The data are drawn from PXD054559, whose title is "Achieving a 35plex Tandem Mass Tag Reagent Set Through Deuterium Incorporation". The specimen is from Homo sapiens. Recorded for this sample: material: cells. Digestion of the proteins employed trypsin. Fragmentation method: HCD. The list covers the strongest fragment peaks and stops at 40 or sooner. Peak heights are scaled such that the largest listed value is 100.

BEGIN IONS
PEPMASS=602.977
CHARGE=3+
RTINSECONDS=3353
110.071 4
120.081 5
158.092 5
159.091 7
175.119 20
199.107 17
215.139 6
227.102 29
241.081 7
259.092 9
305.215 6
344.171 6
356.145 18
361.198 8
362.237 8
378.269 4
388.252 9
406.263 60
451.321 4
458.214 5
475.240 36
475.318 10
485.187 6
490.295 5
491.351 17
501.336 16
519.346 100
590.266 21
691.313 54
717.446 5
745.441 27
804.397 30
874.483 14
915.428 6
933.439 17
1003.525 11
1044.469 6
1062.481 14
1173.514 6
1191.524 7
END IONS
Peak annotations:
| m/z | ion |
|---|---|
| 175.12 | y1 +R |
| 361.20 | y2 +W |
| 475.24 | y3 +N |
| 590.27 | y4 +D |
| 691.31 | y5 +T |
| 804.40 | y6 +L |
| 933.44 | y7 +E |
| 1062.48 | y8 +E |
| 1191.52 | y9 +E |
| 406.26 | b1 +[TMTpro]-T |
| 519.35 | b2 +I |
| 745.44 | b4 +PE |
| 874.48 | b5 +E |
| 1003.53 | b6 +E |
| 158.09 | y1-NH3 |
| 344.17 | y2-NH3 |
| 458.21 | y3-NH3 |
| 915.43 | y7-H2O |
| 1044.47 | y8-H2O |
| 1173.51 | y9-H2O |
| 501.34 | b2-H2O |
| 378.27 | a1 |
| 491.35 | a2 |
| 717.45 | a4 |
| 199.11 | PE-CO internal |
| 215.14 | LT internal |
| 227.10 | PE internal |
| 241.08 | EE-H2O internal |
| 259.09 | EE internal |
| 356.15 | PEE internal |
| 485.19 | PEEE internal |
| 159.09 | immonium W |
| 305.22 | cleaved tag |
Best candidate: [TMTpro]-TIPEEELTDNWR
Assignment confidence: 99%
Formula: C73[13C]7H124N18[15N]2O27
Cleavages seen: 11 of 11
Protein match: Separin (ESPL1, Q14674)
Protein's organism: Homo sapiens